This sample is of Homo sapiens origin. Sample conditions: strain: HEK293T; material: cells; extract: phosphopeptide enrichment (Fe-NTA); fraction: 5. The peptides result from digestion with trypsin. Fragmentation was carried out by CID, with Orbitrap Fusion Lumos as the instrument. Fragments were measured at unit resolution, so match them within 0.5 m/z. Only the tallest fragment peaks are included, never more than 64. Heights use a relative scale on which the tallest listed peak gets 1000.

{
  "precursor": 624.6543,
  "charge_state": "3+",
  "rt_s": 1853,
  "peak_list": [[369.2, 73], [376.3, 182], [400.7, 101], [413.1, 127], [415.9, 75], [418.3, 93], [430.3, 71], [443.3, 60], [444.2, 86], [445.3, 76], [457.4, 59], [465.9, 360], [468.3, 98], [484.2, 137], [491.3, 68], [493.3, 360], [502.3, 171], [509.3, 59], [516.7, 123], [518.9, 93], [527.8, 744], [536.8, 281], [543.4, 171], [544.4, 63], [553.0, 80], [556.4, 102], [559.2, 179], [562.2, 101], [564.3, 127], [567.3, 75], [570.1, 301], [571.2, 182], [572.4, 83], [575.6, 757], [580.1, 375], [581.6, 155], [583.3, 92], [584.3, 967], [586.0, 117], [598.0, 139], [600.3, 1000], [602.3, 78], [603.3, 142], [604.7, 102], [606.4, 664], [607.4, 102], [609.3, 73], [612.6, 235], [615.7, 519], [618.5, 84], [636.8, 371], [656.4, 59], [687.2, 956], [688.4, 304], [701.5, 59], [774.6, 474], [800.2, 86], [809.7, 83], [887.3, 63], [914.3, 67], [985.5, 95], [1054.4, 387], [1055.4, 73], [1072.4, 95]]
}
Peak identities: 376.3 -> y1, 400.7 -> y5(2+), 443.3 -> b3, 484.2 -> b9-H2O(2+), 493.3 -> b9(2+), 502.3 -> y3-H3PO4, 527.8 -> b10-H2O(2+), 536.8 -> b10(2+), 543.4 -> y2, 583.3 -> y3-NH3 or b5-H2O, 600.3 -> y3, 636.8 -> b12(2+) or y10(2+), 687.2 -> y4, 800.2 -> y5, 887.3 -> y6, 914.3 -> b8, 985.5 -> b9, 1072.4 -> b10
Proposed sequence: (tmt)-GGVTGSPEASISGS(ph)K(tmt) 0.95
Elemental formula: C70[13C]8H133N18[15N]2O30P
Mass error: -1.7 ppm
Cleavages seen: 8 of 14
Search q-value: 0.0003
From protein: Neuroblast differentiation-associated protein AHNAK (AHNAK, Q09666)
Residues: 5726-5740
Species: Homo sapiens